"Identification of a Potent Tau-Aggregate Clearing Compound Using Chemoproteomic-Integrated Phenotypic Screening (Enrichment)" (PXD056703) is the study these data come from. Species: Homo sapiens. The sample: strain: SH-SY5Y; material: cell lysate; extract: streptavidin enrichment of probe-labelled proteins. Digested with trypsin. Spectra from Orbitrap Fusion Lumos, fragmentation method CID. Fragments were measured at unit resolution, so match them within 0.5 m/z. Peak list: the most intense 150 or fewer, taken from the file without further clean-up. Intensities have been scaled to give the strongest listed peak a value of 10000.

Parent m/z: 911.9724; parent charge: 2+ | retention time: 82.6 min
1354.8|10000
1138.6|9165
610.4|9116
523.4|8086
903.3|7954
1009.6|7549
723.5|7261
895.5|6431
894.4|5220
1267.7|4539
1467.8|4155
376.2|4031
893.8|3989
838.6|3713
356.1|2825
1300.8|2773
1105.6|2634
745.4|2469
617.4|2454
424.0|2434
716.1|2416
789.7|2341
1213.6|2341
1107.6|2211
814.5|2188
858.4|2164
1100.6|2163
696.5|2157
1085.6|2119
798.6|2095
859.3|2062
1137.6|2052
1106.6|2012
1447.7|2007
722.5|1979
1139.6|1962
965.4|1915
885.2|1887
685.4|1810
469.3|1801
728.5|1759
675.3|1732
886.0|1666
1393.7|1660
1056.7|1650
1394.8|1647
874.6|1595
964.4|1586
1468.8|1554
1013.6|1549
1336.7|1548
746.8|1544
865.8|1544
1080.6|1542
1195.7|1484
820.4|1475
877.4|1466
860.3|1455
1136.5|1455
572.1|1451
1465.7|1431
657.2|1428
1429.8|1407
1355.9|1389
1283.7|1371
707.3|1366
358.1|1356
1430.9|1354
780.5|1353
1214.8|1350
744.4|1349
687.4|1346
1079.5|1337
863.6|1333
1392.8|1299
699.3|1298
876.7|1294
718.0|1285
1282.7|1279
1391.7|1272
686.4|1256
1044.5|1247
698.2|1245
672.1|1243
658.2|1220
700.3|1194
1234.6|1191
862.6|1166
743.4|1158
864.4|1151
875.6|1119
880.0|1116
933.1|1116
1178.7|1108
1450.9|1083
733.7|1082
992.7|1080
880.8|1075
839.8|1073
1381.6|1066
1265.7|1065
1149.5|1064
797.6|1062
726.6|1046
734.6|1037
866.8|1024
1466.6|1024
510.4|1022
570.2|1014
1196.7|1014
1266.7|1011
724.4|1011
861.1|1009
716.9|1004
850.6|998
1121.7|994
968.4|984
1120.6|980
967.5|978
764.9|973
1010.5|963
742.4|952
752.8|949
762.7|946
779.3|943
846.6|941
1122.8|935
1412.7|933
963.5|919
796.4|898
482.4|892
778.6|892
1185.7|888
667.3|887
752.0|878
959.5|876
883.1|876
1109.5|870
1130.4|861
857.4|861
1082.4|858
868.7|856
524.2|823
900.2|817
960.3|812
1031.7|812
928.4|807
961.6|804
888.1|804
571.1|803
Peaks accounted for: 376.2 y1 +K[TMT6plex], 523.4 y2 +F, 610.4 y3 +S, 723.5 y4 +L, 838.6 y5 +D, 895.5 y6 +G, 1009.6 y7 +N, 1138.6 y8 +E, 1267.7 y9 +E, 1354.8 y10 +S, 1467.8 y11 +L, 469.3 b4, 685.4 b6 +SE, 928.4 b8 +EN, 1100.6 b10 +GD, 1213.6 b11 +L, 1447.7 b13 +SF, 1120.6 y8-H2O, 1336.7 y10-H2O, 667.3 b6-H2O, 796.4 b7-H2O, 968.4 b9-NH3, 1282.7 b12-H2O, 903.3 prec-H2O++, 524.2 y2 iso1, 724.4 y4 iso1, 1010.5 y7 iso1, 1139.6 y8 iso1, 1214.8 b11 iso1, 1355.9 y10 iso1, 1468.8 y11 iso1
Match: INQLSEENGDLSFK[TMT6plex], probability 0.99
Chemical formula: C76[13C]4H128N19[15N]O28 | Intensity explained: 39% | Bonds covered: 11 of 13 | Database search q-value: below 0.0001 | Protein: Nuclear mitotic apparatus protein 1 (NUMA1, Q14980) | Location: 313-326 | Species: Homo sapiens